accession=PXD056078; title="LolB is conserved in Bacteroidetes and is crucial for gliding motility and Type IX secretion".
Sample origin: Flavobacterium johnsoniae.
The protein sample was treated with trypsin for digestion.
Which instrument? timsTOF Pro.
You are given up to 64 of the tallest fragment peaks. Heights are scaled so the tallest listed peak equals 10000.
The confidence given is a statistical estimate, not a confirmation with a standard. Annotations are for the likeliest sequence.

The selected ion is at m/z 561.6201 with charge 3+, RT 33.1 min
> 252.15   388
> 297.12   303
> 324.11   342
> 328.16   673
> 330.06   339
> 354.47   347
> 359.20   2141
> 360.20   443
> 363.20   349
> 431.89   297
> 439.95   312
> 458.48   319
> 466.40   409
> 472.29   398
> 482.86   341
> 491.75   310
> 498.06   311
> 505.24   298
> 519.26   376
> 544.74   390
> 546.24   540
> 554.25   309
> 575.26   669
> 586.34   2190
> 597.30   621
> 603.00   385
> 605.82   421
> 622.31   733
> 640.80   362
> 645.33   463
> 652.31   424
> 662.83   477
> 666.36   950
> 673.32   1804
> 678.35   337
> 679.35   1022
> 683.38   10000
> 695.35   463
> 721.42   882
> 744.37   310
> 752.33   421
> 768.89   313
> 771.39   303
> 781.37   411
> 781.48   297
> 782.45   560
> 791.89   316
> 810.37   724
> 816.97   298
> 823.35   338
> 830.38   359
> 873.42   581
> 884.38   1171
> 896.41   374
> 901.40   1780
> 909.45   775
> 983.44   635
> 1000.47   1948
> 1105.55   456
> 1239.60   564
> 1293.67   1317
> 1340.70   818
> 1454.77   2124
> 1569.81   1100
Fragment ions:
m/z 359.20: y3 +PSR
m/z 472.29: y4 +I
m/z 586.34: y5 +N
m/z 683.38: y6 +P
m/z 782.45: y7 +V
m/z 1105.55: y9 +YC(+57.02)
m/z 678.35: y11²⁺ +LH
m/z 1454.77: y12 +V
m/z 328.16: b3 +NNV
m/z 901.40: b7
m/z 1000.47: b8 +V
m/z 662.83: b11²⁺ +PNI
m/z 666.36: y6-NH3
m/z 884.38: b7-NH3
m/z 983.44: b8-NH3
Peptide: NNVLHYC(+57.02)VPNIPSR
Confidence: very high
Formula: C73H115N23O21S
Theoretical neutral mass: 1681.8359 Da
Backbone bonds with an ion: 8 of 13
Observed mass: 1681.838 Da